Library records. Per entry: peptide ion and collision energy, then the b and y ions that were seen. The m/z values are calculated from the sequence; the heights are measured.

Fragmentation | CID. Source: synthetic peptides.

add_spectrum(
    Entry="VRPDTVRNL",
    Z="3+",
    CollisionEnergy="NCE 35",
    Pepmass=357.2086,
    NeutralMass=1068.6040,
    mz_values=np.array([132.102,201.627,234.632,246.145,251.161,256.177,285.156,301.685,334.690,402.246,407.725,412.741,468.257,469.762,485.775,501.314,569.304,602.362,668.373,717.389]),
    intensity_values=np.array([0.04,0.01,0.05,0.03,0.14,0.17,0.32,0.11,0.31,1.00,0.36,0.07,0.08,0.68,0.05,0.30,0.31,0.02,0.01,0.01]),
    ann=["y_1","y_3^2+","b_4^2+","y_2","y_4^2+","b_2","b_5^2+","y_5^2+","b_6^2+","y_3","y_7^2+","b_7^2+","b_4","b_8^2+","y_8^2+","y_4","b_5","y_5","b_6","y_6"]
)

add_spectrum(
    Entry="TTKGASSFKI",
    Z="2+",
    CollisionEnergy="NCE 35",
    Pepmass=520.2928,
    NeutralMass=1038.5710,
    mz_values=np.array([203.103,230.132,260.197,291.168,317.164,331.198,355.198,388.219,407.265,419.245,454.745,459.256,469.769,494.297,546.288,581.329,633.320,652.366,709.388,780.389,837.483,908.484,938.531]),
    intensity_values=np.array([0.09,0.03,0.18,0.01,0.01,0.05,0.02,0.05,0.08,1.00,0.35,0.20,0.17,0.19,0.07,0.17,0.10,0.11,0.97,0.75,0.35,0.14,0.01]),
    ann=["b_2","b_5^2+","y_2","y_5^2+","b_7^2+","b_3","y_7^2+","b_4","y_3","y_8^2+","b_9^2+","b_5","y_9^2+","y_4","b_6","y_5","b_7","y_6","y_7","b_8","y_8","b_9","y_9"]
)

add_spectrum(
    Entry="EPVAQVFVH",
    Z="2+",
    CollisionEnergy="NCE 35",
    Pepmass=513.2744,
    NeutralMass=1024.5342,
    mz_values=np.array([156.077,227.103,251.145,255.145,315.174,326.171,397.208,400.227,402.214,448.753,501.282,525.267,624.335,629.341,700.378,771.404,799.446,870.472,896.499]),
    intensity_values=np.array([0.09,0.01,0.01,0.10,0.03,0.04,0.02,0.38,0.97,0.03,1.00,0.01,0.01,0.41,0.37,0.01,0.07,0.03,0.01]),
    ann=["y_1","b_2","y_4^2+","y_2","y_5^2+","b_3","b_4","y_7^2+","y_3","y_8^2+","y_4","b_5","b_6","y_5","y_6","b_7","y_7","b_8","y_8"]
)

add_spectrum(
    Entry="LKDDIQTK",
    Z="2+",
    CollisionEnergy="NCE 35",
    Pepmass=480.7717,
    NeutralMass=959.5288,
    mz_values=np.array([147.113,242.186,245.155,248.160,293.166,357.195,357.213,360.182,376.219,407.719,424.230,472.240,489.303,585.324,604.330,713.383,719.357,814.430,847.452]),
    intensity_values=np.array([0.02,0.12,0.01,0.05,0.01,0.04,0.04,0.03,0.02,0.05,0.26,1.00,0.11,0.04,0.07,0.03,0.82,0.08,0.03]),
    ann=["y_1","b_2","y_4^2+","y_2","b_5^2+","b_6^2+","b_3","y_6^2+","y_3","b_7^2+","y_7^2+","b_4","y_4","b_5","y_5","b_6","y_6","b_7","y_7"]
)

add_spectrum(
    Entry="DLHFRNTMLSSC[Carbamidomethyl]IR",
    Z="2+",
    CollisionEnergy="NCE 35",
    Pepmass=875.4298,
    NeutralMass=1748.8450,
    mz_values=np.array([288.203,366.177,433.715,448.234,484.239,508.243,513.246,535.266,541.260,564.785,608.301,619.311,622.298,669.347,692.845,731.832,735.382,783.390,788.374,817.916,866.422,884.437,967.470,1015.478,1081.513,1128.562,1215.594,1237.614,1302.626,1384.682,1462.657,1575.741]),
    intensity_values=np.array([0.06,0.12,0.01,0.06,0.04,0.07,0.07,0.06,0.02,0.05,0.07,0.03,0.14,0.16,0.05,0.10,0.06,0.08,0.10,1.00,0.07,0.03,0.09,0.02,0.15,0.10,0.03,0.03,0.01,0.01,0.05,0.02]),
    ann=["y_2","b_3","y_7^2+","y_3","y_8^2+","b_8^2+","b_4","y_4","y_9^2+","b_9^2+","b_10^2+","y_10^2+","y_5","b_5","y_11^2+","b_12^2+","y_6","b_6","b_13^2+","y_13^2+","y_7","b_7","y_8","b_8","y_9","b_9","b_10","y_10","b_11","y_11","b_12","b_13"]
)